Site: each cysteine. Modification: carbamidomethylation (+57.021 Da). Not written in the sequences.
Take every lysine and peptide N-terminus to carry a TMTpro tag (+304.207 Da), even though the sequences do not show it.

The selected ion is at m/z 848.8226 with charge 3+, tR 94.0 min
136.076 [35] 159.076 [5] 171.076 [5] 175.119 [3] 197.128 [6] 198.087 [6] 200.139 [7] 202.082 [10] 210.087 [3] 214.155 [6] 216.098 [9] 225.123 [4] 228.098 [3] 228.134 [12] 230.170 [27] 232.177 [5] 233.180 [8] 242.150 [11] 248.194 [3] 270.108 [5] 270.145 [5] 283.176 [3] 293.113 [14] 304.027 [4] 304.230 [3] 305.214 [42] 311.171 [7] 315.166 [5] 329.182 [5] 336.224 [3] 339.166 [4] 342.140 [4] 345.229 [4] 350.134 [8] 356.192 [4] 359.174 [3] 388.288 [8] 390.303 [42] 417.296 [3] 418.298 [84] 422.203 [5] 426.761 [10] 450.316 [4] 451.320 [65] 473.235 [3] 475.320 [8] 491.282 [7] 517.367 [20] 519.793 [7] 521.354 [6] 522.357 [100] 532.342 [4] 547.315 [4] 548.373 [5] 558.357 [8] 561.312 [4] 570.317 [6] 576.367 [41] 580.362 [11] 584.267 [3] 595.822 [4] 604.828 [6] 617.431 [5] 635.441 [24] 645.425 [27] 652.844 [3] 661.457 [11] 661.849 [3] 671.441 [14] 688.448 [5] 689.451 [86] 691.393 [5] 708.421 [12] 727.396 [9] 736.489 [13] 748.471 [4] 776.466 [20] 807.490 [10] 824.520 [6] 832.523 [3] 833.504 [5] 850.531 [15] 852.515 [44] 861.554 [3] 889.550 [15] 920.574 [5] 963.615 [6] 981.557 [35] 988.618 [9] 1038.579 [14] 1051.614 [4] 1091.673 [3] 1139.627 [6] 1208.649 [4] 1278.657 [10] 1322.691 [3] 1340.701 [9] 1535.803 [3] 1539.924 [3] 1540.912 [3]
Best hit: IGTIYEGTSNIQLNTIAK (very high)
Error: +0.1 ppm
Share of listed intensity explained: 69%
Cleavages seen: 16 of 17
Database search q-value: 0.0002
Protein: Short/branched chain specific acyl-CoA dehydrogenase, mitochondrial (Acadsb, P70584)
Residues: 409-426
Species: Rattus norvegicus
Measured neutral mass: 2543.446 Da
Identified fragments: 451.320 y1, 522.357 y2, 635.441 y3, 736.489 y4, 850.531 y5, 963.615 y6, 1091.673 y7, 418.298 b1, 475.320 b2, 576.367 b3, 689.451 b4, 852.515 b5, 981.557 b6, 1038.579 b7, 1139.627 b8, 1340.701 b10, 617.431 y3-H2O, 832.523 y5-H2O, 833.504 y5-NH3, 558.357 b3-H2O, 671.441 b4-H2O, 1208.649 b9-H2O, 1322.691 b10-H2O, 390.303 a1, 548.373 a3, 661.457 a4, 824.520 a5, 159.076 internal-GT, 198.087 internal-NT-H2O, 200.139 internal-NI-CO, 202.082 internal-SN, 214.155 internal-IQ-CO, 216.098 internal-NT, 228.134 internal-NI, 242.150 internal-IQ, 293.113 internal-YE, 311.171 internal-LNT-H2O, 315.166 internal-SNI, 329.182 internal-LNT, 350.134 internal-YEG, 356.192 internal-NIQ, 136.076 Imm-Y, 305.214 whole tag
Likely interfering peptide: IVQMLVQEK, charge 2, m/z 848.52; its peaks: 517.367 b2, 580.362 y2, 645.425 b3, 708.421 y3, 776.466 b4, 807.490 y4, 889.550 b5, 920.574 y5, 988.618 b6, 1051.614 y6

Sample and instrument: Taxonomy: Rattus norvegicus. Sample conditions: strain: Wistar (RjHan:WI), male; material: liver; fraction: 1. Digestion was done with trypsin. For these measurements the instrument was Q Exactive HF and fragmentation was done by HCD.